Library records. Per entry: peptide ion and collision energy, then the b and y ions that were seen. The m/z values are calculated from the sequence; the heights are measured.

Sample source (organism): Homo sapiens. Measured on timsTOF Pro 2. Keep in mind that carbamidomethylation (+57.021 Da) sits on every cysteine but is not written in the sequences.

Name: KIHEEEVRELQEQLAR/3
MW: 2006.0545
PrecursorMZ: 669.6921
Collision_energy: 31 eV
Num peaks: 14
372.704 66 y6(2+)
508.288 57 b4
616.341 100 y5
621.352 94 y10(2+)
632.338 91 b10(2+)
685.873 64 y11(2+)
744.400 60 y6
750.394 56 y12(2+)
766.373 62 b6
814.916 55 y13(2+)
857.484 54 y7
865.441 64 b7
883.445 86 y14(2+)
939.987 99 y15(2+)

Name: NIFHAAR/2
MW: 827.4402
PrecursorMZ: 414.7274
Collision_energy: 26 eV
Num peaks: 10
228.134 14 b2
246.156 8 y2
317.193 11 y3
375.203 11 b3
454.252 45 y4
512.262 4 b4
583.299 8 b5
601.320 100 y5
654.336 14 b6
714.405 9 y6

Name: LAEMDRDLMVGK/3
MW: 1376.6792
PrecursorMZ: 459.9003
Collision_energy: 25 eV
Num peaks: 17
303.203 16 y3
409.731 17 y7(2+)
416.187 20 b7(2+)
434.243 14 y4
445.212 13 b4
467.245 21 y8(2+)
532.765 34 y9(2+)
547.327 12 y5
597.286 32 y10(2+)
632.805 100 y11(2+)
662.354 2 y6
818.455 3 y7
831.367 16 b7
933.482 6 y8
944.451 3 b8
1064.523 3 y9
1075.491 3 b9

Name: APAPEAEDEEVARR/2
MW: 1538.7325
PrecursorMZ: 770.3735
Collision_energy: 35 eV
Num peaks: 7
337.187 85 b4
466.230 100 b5
537.267 79 b6
630.368 31 y5
1003.480 69 y8
1074.517 35 y9
1203.560 38 y10

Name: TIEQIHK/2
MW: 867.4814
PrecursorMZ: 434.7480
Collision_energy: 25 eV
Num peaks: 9
284.172 8 y2
344.182 13 b3
397.256 14 y3
472.240 16 b4
525.314 11 y4
585.324 7 b5
654.357 100 y5
722.383 11 b6
767.441 12 y6

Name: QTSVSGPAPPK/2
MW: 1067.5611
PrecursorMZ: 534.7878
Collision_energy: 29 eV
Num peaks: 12
341.218 34 y3
412.255 14 y4
509.308 30 y5
566.330 61 y6
653.362 100 y7
657.320 17 b7
728.357 17 b8
752.430 39 y8
825.410 21 b9
839.462 35 y9
922.463 23 b10
940.510 36 y10

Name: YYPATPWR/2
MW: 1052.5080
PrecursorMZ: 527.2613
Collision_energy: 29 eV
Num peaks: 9
327.134 14 b2
361.198 6 y2
458.251 25 y3
495.224 20 b4
559.299 19 y4
630.336 29 y5
693.324 14 b6
727.389 100 y6
890.452 6 y7

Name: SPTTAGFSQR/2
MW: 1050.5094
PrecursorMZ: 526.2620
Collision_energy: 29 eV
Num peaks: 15
286.140 17 b3
303.178 19 y2
387.187 8 b4
390.210 13 y3
458.225 28 b5
515.246 15 b6
537.278 32 y4
594.299 100 y5
662.314 19 b7
665.337 72 y6
749.346 23 b8
766.384 99 y7
867.432 100 y8
877.405 18 b9
964.485 4 y9

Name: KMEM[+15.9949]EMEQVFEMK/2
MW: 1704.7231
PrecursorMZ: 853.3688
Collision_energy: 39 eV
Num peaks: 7
389.185 54 b3
554.264 100 y4
653.333 78 y5
665.263 50 b5
925.346 14 b7
1053.405 90 b8
1428.584 15 b11

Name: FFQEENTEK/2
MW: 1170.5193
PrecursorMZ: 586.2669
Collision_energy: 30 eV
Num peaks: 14
276.155 3 y2
295.144 19 b2
377.203 4 y3
423.203 10 b3
491.246 12 y4
552.245 13 b4
620.289 24 y5
681.288 4 b5
749.331 63 y6
795.331 4 b6
877.390 100 y7
896.378 2 b7
1024.458 7 y8
1025.421 4 b8

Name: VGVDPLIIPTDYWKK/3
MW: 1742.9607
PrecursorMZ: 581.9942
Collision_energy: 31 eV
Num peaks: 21
275.208 21 y2
371.193 48 b4
461.287 75 y3
468.245 13 b5
469.243 87 y7(2+)
525.785 34 y8(2+)
581.329 40 b6
582.327 37 y9(2+)
624.350 53 y4
687.395 16 y11(2+)
694.413 83 b7
739.377 9 y5
794.443 52 y13(2+)
807.497 20 b8
822.953 53 y14(2+)
840.425 65 y6
937.478 100 y7
1050.562 36 y8
1163.646 24 y9
1276.730 17 y10
1373.783 19 y11

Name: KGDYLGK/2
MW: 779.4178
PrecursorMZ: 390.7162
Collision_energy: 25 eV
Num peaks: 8
301.151 81 b3
317.218 46 y3
464.214 52 b4
480.282 56 y4
577.298 28 b5
595.309 79 y5
634.320 6 b6
652.330 100 y6

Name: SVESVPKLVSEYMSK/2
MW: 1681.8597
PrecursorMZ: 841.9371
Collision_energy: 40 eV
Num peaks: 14
316.150 49 b3
403.182 100 b4
502.251 42 b5
528.249 21 y4
744.323 10 y6
840.483 51 b8
843.392 11 y7
1084.571 22 y9
1155.626 49 b11
1181.623 51 y10
1318.689 11 b12
1367.724 40 y12
1449.729 24 b13
1496.766 47 y13